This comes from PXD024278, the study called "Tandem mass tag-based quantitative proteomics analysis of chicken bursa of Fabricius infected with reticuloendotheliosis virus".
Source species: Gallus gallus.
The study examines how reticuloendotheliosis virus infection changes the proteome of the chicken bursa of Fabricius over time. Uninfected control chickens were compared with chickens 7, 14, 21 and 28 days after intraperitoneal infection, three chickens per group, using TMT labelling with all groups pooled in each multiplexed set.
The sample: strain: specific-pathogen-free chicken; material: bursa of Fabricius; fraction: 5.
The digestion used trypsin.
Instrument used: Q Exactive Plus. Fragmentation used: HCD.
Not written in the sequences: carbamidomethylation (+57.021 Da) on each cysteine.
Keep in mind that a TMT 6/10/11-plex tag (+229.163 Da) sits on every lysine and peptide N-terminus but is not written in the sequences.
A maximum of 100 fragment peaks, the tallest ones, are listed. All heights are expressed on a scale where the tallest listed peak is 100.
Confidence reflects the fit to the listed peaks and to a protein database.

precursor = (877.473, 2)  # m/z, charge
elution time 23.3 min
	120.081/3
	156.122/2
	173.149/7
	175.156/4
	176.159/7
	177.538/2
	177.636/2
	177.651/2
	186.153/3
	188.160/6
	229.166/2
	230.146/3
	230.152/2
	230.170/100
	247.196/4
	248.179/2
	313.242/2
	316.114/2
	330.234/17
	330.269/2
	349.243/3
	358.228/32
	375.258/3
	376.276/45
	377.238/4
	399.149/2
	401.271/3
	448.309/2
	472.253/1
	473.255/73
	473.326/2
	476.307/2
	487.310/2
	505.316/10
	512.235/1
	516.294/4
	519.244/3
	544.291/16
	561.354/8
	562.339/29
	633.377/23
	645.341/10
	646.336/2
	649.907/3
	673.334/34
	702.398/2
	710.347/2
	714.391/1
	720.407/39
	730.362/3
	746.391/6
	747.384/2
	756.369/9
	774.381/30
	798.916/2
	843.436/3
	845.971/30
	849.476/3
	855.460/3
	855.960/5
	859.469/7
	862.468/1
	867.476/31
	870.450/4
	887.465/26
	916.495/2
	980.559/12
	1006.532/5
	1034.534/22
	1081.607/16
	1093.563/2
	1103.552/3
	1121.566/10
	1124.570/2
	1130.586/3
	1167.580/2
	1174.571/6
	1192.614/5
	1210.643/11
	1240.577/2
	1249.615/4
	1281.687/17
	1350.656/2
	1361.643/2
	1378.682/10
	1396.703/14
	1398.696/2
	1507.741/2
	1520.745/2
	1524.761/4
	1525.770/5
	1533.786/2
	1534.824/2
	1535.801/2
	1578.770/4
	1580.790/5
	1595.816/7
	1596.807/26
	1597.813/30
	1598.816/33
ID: QDAETLFSAGEK (prob. 99%)
Mods: only the fixed ones
Theoretical neutral mass: 1752.9300 Da
Explained intensity: 69%
From protein: Annexin (ANXA8L1, A0A8V0Z991)
Species: Gallus gallus
Neutral mass: 1752.931 Da
Residues the ladder does not order: none
Assignments: [(376.28, "y1"), (505.32, "y2"), (562.34, "y3"), (633.38, "y4"), (720.41, "y5"), (867.48, "y6"), (980.56, "y7"), (1081.61, "y8"), (1210.64, "y9"), (1281.69, "y10"), (1396.70, "y11"), (358.23, "b1"), (473.26, "b2"), (544.29, "b3"), (673.33, "b4"), (774.38, "b5"), (887.47, "b6"), (1034.53, "b7"), (1121.57, "b8"), (1192.61, "b9"), (1249.62, "b10"), (487.31, "y2-H2O"), (702.40, "y5-H2O"), (756.37, "b5-H2O"), (1103.55, "b8-H2O"), (1361.64, "b11-NH3"), (330.23, "a1"), (516.29, "a3"), (645.34, "a4"), (746.39, "a5"), (859.47, "a6"), (1006.53, "a7"), (316.11, "int(DAE)"), (120.08, "imm F"), (230.17, "tag ion")]